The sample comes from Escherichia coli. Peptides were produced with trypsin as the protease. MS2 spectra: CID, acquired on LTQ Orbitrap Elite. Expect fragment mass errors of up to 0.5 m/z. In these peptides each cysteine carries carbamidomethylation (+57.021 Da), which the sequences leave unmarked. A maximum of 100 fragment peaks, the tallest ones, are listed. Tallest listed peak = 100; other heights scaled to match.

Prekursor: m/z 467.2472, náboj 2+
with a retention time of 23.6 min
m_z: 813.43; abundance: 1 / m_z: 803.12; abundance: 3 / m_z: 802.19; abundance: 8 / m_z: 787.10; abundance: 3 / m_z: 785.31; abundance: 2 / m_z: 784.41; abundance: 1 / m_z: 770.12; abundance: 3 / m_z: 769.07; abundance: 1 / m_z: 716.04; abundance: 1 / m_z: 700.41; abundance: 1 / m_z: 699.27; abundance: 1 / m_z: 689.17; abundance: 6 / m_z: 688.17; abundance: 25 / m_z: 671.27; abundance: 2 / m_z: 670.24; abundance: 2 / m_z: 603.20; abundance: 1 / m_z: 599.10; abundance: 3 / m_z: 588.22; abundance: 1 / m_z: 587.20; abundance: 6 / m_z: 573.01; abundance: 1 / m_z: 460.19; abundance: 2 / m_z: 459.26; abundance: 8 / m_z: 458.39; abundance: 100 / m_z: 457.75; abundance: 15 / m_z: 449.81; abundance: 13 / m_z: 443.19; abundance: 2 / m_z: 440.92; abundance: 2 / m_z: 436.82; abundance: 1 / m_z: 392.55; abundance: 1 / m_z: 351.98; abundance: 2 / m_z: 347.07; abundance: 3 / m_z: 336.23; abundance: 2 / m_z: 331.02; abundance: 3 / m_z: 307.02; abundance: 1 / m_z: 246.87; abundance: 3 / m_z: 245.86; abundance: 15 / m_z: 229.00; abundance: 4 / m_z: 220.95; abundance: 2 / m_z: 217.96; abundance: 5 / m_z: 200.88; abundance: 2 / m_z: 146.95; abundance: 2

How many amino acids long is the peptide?
8 amino acid residues.

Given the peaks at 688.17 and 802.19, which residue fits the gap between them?
The distance between the peaks is 114.02, which fits the residue mass of asparagine (N), 114.04.

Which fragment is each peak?
146.95 (y1); 331.02 (y3); 587.20 (y5); 688.17 (y6); 802.19 (y7); 245.86 (b2); 347.07 (b3); 787.10 (b7); 785.31 (y7-NH3); 229.00 (b2-NH3); 770.12 (b7-NH3); 458.39 (p-H2O^2+); 588.22 (y5 iso1); 689.17 (y6 iso1); 803.12 (y7 iso1)

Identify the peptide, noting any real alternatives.
MNTQQLAK
Assignment confidence: very high

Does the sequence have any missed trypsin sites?
Zero.

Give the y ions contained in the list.
y1, y3, y5, y6 and y7.

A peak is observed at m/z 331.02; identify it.
The ion y3 gives the peak at m/z 331.02; it corresponds to the last 3 residues (LAK), charge 1+.